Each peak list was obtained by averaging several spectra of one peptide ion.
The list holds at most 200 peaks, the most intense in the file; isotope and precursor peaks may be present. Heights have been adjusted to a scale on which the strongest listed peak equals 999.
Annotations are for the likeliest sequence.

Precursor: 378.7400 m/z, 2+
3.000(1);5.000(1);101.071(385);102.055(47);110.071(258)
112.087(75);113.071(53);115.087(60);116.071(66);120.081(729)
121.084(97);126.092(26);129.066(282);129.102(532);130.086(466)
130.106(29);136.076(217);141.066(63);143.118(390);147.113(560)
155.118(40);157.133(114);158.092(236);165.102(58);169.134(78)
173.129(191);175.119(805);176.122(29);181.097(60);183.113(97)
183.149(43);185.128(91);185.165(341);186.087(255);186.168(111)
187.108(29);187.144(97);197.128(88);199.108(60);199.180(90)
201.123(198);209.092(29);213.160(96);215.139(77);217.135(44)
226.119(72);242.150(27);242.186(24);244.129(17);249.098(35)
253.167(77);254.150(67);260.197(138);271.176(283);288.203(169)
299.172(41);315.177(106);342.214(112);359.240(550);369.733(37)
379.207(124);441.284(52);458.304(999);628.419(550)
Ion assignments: y4 at 458.304; y1 at 175.119; y3 at 359.240; y6 at 628.419; a2 at 101.071; LV-CO internal at 185.165; y2-NH3 at 271.176; b2 at 129.066; b3 at 186.087; a3 at 158.092; y2 at 288.203; AL-CO internal at 157.133; y3-NH3 at 342.214; LV-CO internal M+1 at 186.168; LV internal at 213.160; AL internal at 185.128; imm. R-NH3 at 112.087; y4-NH3 at 441.284; b4 at 299.172; prec-H2O^2+ at 369.733; y1 M+1 at 176.122; AGL internal at 242.150
Suggested sequence: GAGLVALR (confidence 0.99)
Modifications: none
Calculated mass: 755.4654 Da
Matched intensity: 50%
From protein: Flagellar biosynthetic protein FlhB (flhB, P76299)
Protein's organism: Escherichia coli
Residues whose order the peaks leave open: G1-A2

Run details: Sample organism: Escherichia coli. The technique used to fragment the peptides was HCD.